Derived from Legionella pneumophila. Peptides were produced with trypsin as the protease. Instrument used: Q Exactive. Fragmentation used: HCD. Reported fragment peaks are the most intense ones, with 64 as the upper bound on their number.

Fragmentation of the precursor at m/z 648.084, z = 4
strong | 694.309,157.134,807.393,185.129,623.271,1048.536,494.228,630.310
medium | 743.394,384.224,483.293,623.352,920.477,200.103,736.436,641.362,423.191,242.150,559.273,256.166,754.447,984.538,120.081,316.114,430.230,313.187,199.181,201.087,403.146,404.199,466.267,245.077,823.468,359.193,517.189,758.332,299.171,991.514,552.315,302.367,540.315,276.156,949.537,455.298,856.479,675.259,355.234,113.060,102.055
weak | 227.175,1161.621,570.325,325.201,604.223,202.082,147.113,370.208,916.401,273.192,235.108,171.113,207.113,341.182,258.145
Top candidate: AIAQVGTISANSDEAIGAIIAEAM(ox)EK (very strong, 99%)
Modified residues: oxidation on M24
Calculated mass: 2588.3003 Da
Observed mass: 2588.307 Da
Stretches of unproven order: A1-I2, S9-A15
Ion assignments:
ion	m/z
imm. E	102.055
y1+	147.113
a2+	157.134
IG internal	171.113
b2+	185.129
II-CO internal	199.181
AQ internal	200.103
EA internal	201.087
NS internal	202.082
II internal	227.175
AIG internal	242.150
DE internal	245.077
b3+	256.166
y2-H2O+	258.145
y2+	276.156
AQV internal	299.171
IAQ internal	313.187
DEA internal	316.114
IGAI internal	355.234
y3-CH4SO+	359.193
b4+	384.224
SDEA internal	403.146
y7++	404.199
y3+	423.191
y4-CH4SO+	430.230
a5+	455.298
b5-NH3+	466.267
b5+	483.293
y4+	494.228
b6+	540.315
y5-CH4SO+	559.273
y5+	623.271
b7-H2O+	623.352
y6-CH4SO+	630.310
b7+	641.362
y6+	694.309
b8-H2O+	736.436
y7-CH4SO+	743.394
b8+	754.447
y7+	807.393
b9-H2O+	823.468
y8-CH4SO+	856.479
y8+	920.477
y10-CH4SO+	984.538
y9+	991.514
y10+	1048.536
y11+	1161.621